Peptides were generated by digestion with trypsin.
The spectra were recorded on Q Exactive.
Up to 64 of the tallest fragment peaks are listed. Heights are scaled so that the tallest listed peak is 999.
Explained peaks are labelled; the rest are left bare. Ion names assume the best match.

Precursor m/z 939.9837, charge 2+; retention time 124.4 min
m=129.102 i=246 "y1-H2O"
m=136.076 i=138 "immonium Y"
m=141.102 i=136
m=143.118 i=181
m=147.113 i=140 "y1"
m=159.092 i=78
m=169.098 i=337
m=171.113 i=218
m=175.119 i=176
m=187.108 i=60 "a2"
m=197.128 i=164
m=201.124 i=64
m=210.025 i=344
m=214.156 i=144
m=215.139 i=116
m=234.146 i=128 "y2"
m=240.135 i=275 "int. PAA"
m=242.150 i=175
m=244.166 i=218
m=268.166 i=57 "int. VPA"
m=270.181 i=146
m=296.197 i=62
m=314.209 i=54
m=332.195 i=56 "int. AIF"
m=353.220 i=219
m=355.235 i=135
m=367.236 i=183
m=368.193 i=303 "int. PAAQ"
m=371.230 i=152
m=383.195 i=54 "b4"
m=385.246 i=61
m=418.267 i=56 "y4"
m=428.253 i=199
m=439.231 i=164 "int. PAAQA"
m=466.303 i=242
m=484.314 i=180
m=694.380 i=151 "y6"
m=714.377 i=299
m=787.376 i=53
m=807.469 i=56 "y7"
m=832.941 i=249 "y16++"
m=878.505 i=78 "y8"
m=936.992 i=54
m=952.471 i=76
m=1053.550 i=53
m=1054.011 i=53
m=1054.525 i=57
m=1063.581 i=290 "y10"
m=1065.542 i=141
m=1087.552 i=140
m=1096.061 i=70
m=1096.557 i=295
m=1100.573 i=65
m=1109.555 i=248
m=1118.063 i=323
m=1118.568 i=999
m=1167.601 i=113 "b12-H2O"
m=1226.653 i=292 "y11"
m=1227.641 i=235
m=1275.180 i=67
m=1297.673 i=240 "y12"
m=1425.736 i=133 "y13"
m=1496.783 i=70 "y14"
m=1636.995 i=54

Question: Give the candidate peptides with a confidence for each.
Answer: DVPAAQAYGQAIFEALSK
Conf.: 99%
Competing matches: none

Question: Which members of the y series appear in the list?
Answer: y1, y2, y4, y6, y7, y8, y10, y11, y12, y13, y14 and y16.

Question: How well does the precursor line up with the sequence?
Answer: That is an error of +0.3 ppm, since the calculated m/z is 939.9834.

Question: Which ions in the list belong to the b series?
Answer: b4.